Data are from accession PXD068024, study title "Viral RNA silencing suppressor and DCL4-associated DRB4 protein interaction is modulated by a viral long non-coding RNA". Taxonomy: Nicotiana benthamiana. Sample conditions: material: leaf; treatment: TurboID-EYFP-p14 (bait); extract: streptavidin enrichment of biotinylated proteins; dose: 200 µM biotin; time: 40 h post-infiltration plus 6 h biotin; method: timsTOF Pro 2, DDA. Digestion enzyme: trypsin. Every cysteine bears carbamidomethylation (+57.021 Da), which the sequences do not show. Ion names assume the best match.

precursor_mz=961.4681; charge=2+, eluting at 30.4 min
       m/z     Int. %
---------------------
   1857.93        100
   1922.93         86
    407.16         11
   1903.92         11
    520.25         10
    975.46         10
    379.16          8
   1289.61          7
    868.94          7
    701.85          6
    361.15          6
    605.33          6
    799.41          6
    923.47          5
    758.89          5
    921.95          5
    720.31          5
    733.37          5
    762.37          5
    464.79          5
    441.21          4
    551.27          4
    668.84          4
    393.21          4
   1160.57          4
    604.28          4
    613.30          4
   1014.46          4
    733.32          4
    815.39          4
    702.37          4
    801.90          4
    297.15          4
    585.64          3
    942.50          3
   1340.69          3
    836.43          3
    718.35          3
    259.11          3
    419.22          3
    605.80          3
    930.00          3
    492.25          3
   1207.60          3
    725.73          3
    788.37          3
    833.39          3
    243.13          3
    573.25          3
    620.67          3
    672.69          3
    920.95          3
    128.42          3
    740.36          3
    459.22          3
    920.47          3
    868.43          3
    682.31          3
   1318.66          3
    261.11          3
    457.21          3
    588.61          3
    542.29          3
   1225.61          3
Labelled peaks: y3 +YM(ox)K (457.21), y4 +F (604.28), y5 +E (733.32), y7 +EL (975.46), y9 +GK (1160.57), y10 +E (1289.61), y11^2+ +L (701.85), y14^2+ +GYI (868.43), b4 (407.16), b5 +I (520.25), b7 +LE (762.37), b12 (1318.66), b13^2+ +F (733.37), y3-CH4SO (393.21), y10-CH4SO (1225.61), y14-CH4SO^2+ (836.43), a5 (492.25)
Proposed peptides:
- ADGYILEGKELEFYM(ox)K [secure]
Monoisotopic mass: 1920.9179 Da | Precursor error: +1.9 ppm | Intensity explained: 19% | Bonds covered: 9 of 15